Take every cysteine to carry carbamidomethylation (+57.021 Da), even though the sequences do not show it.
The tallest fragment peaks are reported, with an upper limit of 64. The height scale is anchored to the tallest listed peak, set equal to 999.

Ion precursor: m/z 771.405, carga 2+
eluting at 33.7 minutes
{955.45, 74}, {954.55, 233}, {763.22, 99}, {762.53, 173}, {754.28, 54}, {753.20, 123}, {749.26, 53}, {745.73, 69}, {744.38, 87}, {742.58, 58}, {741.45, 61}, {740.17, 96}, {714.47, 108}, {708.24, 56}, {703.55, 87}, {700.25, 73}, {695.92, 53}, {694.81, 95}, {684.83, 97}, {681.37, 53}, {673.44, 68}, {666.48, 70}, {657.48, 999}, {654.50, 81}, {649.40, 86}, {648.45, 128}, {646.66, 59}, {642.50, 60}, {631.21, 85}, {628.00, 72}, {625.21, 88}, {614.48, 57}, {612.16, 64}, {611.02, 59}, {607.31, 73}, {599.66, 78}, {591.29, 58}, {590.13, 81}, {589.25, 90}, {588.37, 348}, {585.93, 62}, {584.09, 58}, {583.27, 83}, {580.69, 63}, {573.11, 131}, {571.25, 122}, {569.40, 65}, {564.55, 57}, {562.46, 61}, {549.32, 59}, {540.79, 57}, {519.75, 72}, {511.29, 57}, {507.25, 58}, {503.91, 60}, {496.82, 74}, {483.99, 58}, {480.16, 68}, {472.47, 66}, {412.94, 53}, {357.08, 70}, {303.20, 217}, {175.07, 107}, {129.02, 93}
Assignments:
y1+ +R: 175.07
y2+ +Q: 303.20
y5+ +GVE: 588.37
y6+ +D: 703.55
y12++: 657.48
b3+ +LDQ: 357.08
b9+: 954.55
y5-NH3+: 571.25
y12-H2O++: 648.45
parent-H2O++: 762.53
y5+ 13C: 589.25
b9+ 13C: 955.45
Assignment: LDQLGGRVDGVEQR (high)
Modifications: none; Calculated monoisotopic mass: 1540.7958 Da; Intensity explained: 42%; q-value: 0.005; Precursor neutral mass: 1540.795 Da; Order not shown by the fragments: L1-D2, L4-V8, G10-E12

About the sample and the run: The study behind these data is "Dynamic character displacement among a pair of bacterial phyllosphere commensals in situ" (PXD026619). Species in the dataset: Rhizobium sp. Leaf68 and Sphingomonas sp. Leaf257. The digest was prepared with trypsin. Acquisition: HCD on Orbitrap Fusion. Fragment masses are of low resolution, good to about 0.5 m/z.